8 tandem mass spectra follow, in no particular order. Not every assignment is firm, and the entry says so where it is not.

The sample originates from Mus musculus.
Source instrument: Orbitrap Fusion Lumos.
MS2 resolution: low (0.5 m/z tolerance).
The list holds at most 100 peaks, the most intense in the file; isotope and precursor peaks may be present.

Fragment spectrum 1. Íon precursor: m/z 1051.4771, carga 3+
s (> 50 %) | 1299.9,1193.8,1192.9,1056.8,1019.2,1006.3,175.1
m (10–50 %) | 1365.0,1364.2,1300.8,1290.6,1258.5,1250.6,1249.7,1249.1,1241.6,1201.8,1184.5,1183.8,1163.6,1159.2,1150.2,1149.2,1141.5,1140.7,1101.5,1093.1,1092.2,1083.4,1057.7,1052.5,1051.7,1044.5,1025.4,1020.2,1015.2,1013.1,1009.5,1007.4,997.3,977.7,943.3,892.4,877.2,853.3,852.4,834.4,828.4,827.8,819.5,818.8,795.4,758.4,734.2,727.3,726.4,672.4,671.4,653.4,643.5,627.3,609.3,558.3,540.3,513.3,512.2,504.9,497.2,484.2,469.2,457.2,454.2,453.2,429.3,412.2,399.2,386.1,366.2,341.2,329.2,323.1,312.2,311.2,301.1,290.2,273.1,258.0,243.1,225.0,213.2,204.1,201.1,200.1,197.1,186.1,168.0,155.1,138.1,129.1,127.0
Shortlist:
* KAEGATLSNATGAVESTSQAGDRGS(ph)VSSYDR	0.70
* KAEGATLSNATGAVESTS(ph)QAGDRGSVSSYDR	0.10
* KAEGATLSNATGAVES(ph)TSQAGDRGSVSSYDR	0.10
* KAEGATLSNATGAVEST(ph)SQAGDRGSVSSYDR	0.05
The fragments leave the site open.
Source protein: Protein kinase C and casein kinase substrate in neurons protein 1 (Pacsin1, Q61644) | Protein positions: 319-349
Assigned peaks (best match): 175.1 -> y1 | 200.1 -> b2 | 273.1 -> y2-NH3 | 290.2 -> y2 | 311.2 -> b3-H2O | 329.2 -> b3 | 386.1 -> b4 | 429.3 -> a5 | 453.2 -> y3 | 457.2 -> b5 | 504.9 -> y9-H3PO4++ | 540.3 -> y4 or b6-H2O | 558.3 -> b6 | 627.3 -> y5 | 671.4 -> b7 | 672.4 -> b7 13C | 726.4 -> y6 | 727.3 -> y6 13C | 758.4 -> b8 | 795.4 -> y7-H3PO4 or b17++ | 852.4 -> y8-H3PO4 | 877.2 -> y16++ | 892.4 -> y17-H3PO4++ | 1019.2 -> precursor-H3PO4+++ | 1044.5 -> b11 | 1056.8 -> y21-H3PO4++ | 1092.2 -> y22-H3PO4++ | 1101.5 -> b12 | 1141.5 -> y22++ | 1149.2 -> y23-H3PO4++ | 1241.6 -> y24++ | 1249.1 -> y25-H3PO4++ | 1299.9 -> y26-H3PO4++

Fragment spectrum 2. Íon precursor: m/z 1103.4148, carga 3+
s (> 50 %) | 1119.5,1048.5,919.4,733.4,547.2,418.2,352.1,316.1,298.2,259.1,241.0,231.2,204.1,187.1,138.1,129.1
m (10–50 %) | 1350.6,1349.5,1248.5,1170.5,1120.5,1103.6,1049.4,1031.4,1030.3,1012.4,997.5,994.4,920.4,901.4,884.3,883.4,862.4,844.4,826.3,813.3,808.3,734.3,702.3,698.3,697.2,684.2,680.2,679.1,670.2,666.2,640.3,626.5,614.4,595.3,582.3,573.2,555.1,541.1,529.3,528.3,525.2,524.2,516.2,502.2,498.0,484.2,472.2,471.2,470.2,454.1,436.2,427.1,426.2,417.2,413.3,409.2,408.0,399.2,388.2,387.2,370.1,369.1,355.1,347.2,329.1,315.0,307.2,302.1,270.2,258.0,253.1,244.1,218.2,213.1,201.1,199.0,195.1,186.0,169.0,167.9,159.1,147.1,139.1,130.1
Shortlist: no peptide assigned

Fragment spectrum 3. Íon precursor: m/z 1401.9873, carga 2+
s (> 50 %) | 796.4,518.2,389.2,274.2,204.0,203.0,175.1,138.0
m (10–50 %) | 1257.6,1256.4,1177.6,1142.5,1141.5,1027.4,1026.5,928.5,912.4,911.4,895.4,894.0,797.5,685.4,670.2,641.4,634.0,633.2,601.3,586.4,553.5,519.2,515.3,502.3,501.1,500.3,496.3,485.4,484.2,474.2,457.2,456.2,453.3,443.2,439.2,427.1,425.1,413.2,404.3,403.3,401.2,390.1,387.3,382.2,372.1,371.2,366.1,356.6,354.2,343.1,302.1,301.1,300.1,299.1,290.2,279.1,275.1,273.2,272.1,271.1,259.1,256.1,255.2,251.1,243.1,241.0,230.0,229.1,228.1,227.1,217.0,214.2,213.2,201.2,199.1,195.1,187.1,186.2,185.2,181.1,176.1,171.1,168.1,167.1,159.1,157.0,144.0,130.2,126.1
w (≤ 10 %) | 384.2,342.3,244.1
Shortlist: no peptide assigned

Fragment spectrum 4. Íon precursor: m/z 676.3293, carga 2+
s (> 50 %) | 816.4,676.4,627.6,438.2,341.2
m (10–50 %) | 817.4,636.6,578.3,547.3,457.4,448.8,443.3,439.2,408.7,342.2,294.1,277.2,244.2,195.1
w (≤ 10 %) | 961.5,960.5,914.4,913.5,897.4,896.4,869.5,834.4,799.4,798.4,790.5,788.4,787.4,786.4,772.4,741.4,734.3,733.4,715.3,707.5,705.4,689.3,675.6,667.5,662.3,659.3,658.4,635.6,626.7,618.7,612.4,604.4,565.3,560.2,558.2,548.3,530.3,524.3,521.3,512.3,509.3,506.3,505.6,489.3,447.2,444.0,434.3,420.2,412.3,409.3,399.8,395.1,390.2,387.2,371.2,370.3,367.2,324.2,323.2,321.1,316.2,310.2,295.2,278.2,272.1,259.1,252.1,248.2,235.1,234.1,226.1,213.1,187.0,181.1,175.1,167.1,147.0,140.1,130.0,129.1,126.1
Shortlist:
* HRPSSPAT(ph)PPPK	0.99
Chemical formula: C56H91N18O19P | Explained intensity: 58% | Source protein: Serine/arginine repetitive matrix protein 1 (Srrm1, Q52KI8) | Protein positions: 397-408
Assigned peaks: 129.1 -> y1-H2O | 147.0 -> y1 | 226.1 -> y2-H2O | 244.2 -> y2 | 277.2 -> b2-NH3 | 294.1 -> b2 | 323.2 -> y3-H2O | 341.2 -> y3 | 408.7 -> b8-H3PO4++ | 420.2 -> y4-H2O | 438.2 -> y4 | 439.2 -> y4 13C | 457.4 -> b9-H3PO4++ | 521.3 -> y5-H3PO4 | 547.3 -> b5-H2O | 565.3 -> b5 | 627.6 -> precursor-H3PO4++ | 662.3 -> b6 | 689.3 -> y7-H3PO4 | 715.3 -> b7-H2O | 733.4 -> b7 | 734.3 -> b7 13C | 787.4 -> y7 | 816.4 -> b8-H3PO4 | 817.4 -> b8-H3PO4 13C | 896.4 -> b8-H2O | 913.5 -> b9-H3PO4 | 960.5 -> y10-H3PO4

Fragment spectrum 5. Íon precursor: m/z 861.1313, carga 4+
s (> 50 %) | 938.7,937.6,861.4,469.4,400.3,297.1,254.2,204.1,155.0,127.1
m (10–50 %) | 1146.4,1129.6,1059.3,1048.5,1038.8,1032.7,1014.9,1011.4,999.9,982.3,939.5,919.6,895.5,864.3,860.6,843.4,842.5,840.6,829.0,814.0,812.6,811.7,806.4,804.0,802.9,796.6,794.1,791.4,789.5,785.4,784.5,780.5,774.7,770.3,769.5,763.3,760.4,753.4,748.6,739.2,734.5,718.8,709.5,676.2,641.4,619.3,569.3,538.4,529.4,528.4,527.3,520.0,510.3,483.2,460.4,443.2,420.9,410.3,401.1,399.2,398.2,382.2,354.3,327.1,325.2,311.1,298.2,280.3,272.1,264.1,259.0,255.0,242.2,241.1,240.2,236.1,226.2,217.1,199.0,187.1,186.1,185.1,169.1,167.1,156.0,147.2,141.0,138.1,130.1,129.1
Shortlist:
* GPVAGTGEDSESSS(ph)KEESDSEEETPAQIKPVGK	0.15
* GPVAGTGEDSES(ph)SSKEESDSEEETPAQIKPVGK	0.15
* GPVAGTGEDSESS(ph)SKEESDSEEETPAQIKPVGK	0.15
* GPVAGTGEDS(ph)ESSSKEESDSEEETPAQIKPVGK	0.15
The fragments leave the site open.
Assigned peaks (best match): 127.1 -> a2 | 129.1 -> y1-H2O | 147.2 -> y1 | 155.0 -> b2 | 186.1 -> y2-H2O | 204.1 -> y2 | 226.2 -> a3 | 236.1 -> b3-H2O | 254.2 -> b3 | 325.2 -> b4 | 382.2 -> b5 | 400.3 -> y4 | 420.9 -> y8++ | 469.4 -> y9++ | 483.2 -> b6 | 510.3 -> y5-H2O | 528.4 -> y5 | 529.4 -> y5 13C | 641.4 -> y6 or a8 | 769.5 -> y7 | 840.6 -> y8 | 864.3 -> b17++ | 919.6 -> y9-H2O | 937.6 -> y9 | 938.7 -> y9 13C | 1038.8 -> y10

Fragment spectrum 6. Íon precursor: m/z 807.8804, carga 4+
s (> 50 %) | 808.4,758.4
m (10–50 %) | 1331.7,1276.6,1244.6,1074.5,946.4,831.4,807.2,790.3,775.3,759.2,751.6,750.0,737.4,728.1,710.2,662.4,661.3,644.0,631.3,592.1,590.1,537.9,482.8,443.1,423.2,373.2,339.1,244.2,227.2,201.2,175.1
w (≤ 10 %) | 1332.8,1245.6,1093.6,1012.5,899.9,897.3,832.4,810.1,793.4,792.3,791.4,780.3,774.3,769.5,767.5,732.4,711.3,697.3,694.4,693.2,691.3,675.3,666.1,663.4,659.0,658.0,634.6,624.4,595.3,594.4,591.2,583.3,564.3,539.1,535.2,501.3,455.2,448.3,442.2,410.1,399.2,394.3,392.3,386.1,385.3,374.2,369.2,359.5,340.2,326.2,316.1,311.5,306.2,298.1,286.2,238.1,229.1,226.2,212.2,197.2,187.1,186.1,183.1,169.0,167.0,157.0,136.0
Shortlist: none found

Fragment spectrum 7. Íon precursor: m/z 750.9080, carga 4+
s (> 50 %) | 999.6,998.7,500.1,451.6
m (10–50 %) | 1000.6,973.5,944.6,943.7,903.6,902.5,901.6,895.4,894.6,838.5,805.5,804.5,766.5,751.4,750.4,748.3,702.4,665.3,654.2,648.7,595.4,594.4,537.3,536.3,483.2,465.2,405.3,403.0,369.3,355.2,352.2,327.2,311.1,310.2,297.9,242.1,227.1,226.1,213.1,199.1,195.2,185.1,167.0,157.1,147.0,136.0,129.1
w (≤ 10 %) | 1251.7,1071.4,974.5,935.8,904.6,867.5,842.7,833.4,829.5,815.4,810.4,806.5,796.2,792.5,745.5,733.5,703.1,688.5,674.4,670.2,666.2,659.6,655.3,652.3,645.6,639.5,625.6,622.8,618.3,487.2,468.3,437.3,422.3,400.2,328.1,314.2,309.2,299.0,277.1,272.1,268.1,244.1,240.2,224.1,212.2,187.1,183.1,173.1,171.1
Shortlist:
* SPGLLS(ph)PTFRPGIPSSQTVPPPLPKPPR	0.85
* SPGLLSPT(ph)FRPGIPSSQTVPPPLPKPPR	0.05
The fragments leave the site open.
Chemical formula: C135H219N36O39P | Explained intensity: 44% | Source protein: Phosphatidylinositol 4,5-bisphosphate 5-phosphatase A (Inpp5j, P59644) | Protein positions: 320-347
Assigned peaks (best match): 185.1 -> b2 | 224.1 -> b3-H2O | 242.1 -> b3 | 272.1 -> y2 | 297.9 -> y5++ | 352.2 -> y3-NH3 | 355.2 -> b4 | 369.3 -> y3 | 451.6 -> y8++ | 468.3 -> b5 | 500.1 -> y9++ | 594.4 -> y5 | 595.4 -> y5 13C | 702.4 -> b13++ or b14-H3PO4++ | 745.5 -> b15-H3PO4++ | 804.5 -> y7 | 815.4 -> b8-H2O | 833.4 -> b8 | 901.6 -> y8 | 902.5 -> y8 13C | 943.7 -> b18-H2O++ | 998.7 -> y9 | 999.6 -> y9 13C

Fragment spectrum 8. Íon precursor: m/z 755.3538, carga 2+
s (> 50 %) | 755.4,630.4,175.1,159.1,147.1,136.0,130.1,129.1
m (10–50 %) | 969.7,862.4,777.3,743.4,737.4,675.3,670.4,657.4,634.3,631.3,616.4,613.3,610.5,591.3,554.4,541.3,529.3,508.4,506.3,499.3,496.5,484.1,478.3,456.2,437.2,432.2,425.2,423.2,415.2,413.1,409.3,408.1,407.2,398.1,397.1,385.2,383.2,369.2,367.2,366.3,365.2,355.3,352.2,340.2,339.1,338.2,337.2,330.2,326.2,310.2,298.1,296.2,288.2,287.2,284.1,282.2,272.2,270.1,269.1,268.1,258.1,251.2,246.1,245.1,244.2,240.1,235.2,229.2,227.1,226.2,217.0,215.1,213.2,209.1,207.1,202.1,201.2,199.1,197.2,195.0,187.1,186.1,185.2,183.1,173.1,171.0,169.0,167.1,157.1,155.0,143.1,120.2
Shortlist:
* QGTSS(ph)PELPTWVK	0.60
* QGTS(ph)SPELPTWVK	0.30
* QGT(ph)SSPELPTWVK	0.10
The fragments leave the site open.
Source protein: Paralemmin-3 (Palm3, A2TJV2) | Protein positions: 266-278
Assigned peaks (best match): 129.1 -> y1-H2O | 147.1 -> y1 | 159.1 -> imm W | 169.0 -> b2-NH3 | 186.1 -> b2 | 229.2 -> y2-NH3 | 246.1 -> y2 | 270.1 -> b3-NH3 | 287.2 -> b3 | 432.2 -> y3 | 630.4 -> y5 | 631.3 -> y5 13C | 743.4 -> y6 | 969.7 -> y8